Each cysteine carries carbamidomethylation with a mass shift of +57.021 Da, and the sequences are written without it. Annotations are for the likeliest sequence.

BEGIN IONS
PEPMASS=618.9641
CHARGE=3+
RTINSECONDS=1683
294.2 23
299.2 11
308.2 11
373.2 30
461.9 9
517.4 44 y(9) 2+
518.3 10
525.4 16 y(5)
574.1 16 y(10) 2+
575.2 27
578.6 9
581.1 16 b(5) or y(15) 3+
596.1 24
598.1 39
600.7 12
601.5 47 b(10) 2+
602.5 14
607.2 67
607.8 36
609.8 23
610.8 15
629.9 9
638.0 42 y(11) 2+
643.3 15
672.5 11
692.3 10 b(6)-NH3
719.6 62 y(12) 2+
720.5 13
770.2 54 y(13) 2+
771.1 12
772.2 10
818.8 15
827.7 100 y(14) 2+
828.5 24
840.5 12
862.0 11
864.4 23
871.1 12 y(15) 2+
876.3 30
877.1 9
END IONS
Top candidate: NSDTYQLGCYKPPGVR
Probability: 99%
Mods: only the fixed ones
Elemental formula: C80H123N23O26S
Monoisotopic mass: 1853.8730 Da
Mass error: -1.4 ppm
Cleavages seen: 9 of 15
Stretches of unproven order: G8-Y10, P12-R16

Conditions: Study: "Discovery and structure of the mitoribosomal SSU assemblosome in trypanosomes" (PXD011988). Organism of origin: Trypanosoma brucei brucei TREU927. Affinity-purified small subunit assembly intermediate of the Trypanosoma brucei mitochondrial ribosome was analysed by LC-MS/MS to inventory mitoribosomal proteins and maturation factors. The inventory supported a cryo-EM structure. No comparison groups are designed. The sample: strain: TREU927; material: affinity-purified mitoribosomal small subunit assembly intermediate. Digested with trypsin. Spectra were acquired on LTQ Orbitrap Elite. Fragment m/z values are accurate only to about 0.5.